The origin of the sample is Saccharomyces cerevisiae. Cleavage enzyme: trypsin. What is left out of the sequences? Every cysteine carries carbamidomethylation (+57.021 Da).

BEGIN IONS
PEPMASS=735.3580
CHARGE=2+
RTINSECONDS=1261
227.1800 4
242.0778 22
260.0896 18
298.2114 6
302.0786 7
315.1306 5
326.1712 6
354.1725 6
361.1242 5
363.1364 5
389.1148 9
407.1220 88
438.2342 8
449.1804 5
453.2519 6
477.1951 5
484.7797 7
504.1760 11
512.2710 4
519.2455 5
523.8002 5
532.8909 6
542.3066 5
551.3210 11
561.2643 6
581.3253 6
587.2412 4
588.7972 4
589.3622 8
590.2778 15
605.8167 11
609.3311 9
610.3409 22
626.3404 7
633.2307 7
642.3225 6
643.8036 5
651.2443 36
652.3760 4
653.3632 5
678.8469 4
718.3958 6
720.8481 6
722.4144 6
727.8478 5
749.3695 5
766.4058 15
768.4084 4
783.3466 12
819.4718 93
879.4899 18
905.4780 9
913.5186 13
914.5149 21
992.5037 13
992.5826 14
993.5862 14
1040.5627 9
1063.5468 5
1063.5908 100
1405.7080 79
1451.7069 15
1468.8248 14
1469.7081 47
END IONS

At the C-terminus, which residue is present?
Arginine, R.

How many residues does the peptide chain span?
A total of 13 residues.

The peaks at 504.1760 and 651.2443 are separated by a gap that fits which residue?
Delta = 147.0683; match: phenylalanine (F) (residue mass 147.0684).

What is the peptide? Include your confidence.
DSGM(ox)PFPISYLAR [very high, 99%]

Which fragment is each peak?
609.3311 -> y5 | 722.4144 -> y6 | 819.4718 -> y7 | 1063.5908 -> y9 | 605.8167 -> y10++ | 260.0896 -> b3 | 407.1220 -> b4 | 504.1760 -> b5 | 651.2443 -> b6 | 242.0778 -> b3-H2O | 389.1148 -> b4-H2O | 587.2412 -> b6-CH4SO | 633.2307 -> b6-H2O | 1469.7081 -> precursor

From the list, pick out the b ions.
b3, b4, b5 and b6.

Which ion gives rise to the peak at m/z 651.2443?
Ion: b6. m/z: 651.2443. Corresponds to the first 6 residues (DSGMPF), charge 1+.